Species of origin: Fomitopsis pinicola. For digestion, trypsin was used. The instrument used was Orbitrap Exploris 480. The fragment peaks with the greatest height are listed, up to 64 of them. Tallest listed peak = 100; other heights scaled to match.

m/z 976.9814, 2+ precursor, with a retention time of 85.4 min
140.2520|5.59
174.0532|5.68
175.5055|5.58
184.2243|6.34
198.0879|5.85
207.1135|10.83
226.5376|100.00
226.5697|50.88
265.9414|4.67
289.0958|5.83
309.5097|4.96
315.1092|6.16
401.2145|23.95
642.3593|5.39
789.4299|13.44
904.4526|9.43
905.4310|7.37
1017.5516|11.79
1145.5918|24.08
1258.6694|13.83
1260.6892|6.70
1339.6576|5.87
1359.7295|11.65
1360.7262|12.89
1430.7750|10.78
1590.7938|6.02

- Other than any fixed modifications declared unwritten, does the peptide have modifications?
  Affirmative: carbamidomethylation on C4.

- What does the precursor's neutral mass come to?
  1951.948 Da, where the mass equals 2 times (m/z − 1.00728).

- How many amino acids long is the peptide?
  Number of residues: 16.

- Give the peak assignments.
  {"y3 +PER": 401.2145, "y5 +QL": 642.3593, "y6 +F": 789.4299, "y7 +D": 904.4526, "y8 +L": 1017.5516, "y9 +Q": 1145.5918, "y10 +I": 1258.6694, "y11 +T": 1359.7295, "y12 +A": 1430.7750, "y13 +C(+57.02)": 1590.7938, "a2": 207.1135, "y11 isotope": 1360.7262}

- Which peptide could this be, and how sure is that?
  SFQC(+57.02)ATIQLDFQLPER [high, 99%]

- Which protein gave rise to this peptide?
  Probable threonine--tRNA ligase, cytoplasmic (DAEQUDRAFT_733762, A0A165KRL3, Daedalea quercina), residues 554 to 569 (other genes whose proteins hold it: 1).